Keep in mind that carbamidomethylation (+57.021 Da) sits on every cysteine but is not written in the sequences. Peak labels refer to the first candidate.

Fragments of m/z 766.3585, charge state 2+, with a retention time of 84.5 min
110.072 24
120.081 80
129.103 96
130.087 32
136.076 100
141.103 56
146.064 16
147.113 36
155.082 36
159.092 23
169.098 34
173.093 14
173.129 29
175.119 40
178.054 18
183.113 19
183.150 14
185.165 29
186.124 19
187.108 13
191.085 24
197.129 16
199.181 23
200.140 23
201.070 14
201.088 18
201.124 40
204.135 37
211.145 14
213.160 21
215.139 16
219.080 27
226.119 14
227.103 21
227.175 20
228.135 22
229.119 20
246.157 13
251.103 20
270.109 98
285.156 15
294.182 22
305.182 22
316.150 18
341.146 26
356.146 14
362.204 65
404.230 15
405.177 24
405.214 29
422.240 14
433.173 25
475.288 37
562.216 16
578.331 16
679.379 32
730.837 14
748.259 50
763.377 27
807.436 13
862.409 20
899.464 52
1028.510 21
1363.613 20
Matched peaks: 120.081 -> imm. F, 129.103 -> y1-18, 130.087 -> y1-17, 136.076 -> imm. Y, 141.103 -> a2, 147.113 -> y1, 169.098 -> b2, 186.124 -> y2-18, 187.108 -> y2-17, 204.135 -> y2, 226.119 -> b3, 270.109 -> PGD internal, 305.182 -> y3, 341.146 -> b4, 362.204 -> y4, 433.173 -> PGDY internal, 475.288 -> y5, 562.216 -> PGDYE internal, 679.379 -> y7, 730.837 -> y14^2, 899.464 -> y9, 1028.510 -> y10, 1363.613 -> y13
Likeliest peptide: APGDYEGYGFLGTGK (99%)
Share of listed intensity explained: 52%

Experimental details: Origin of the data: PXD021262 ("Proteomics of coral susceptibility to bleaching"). Conditions of this sample: organism: Montipora capitata; material: coral tissue and skeletal matrix. The sample was digested using trypsin. Note that the data were acquired on Q Exactive with HCD fragmentation.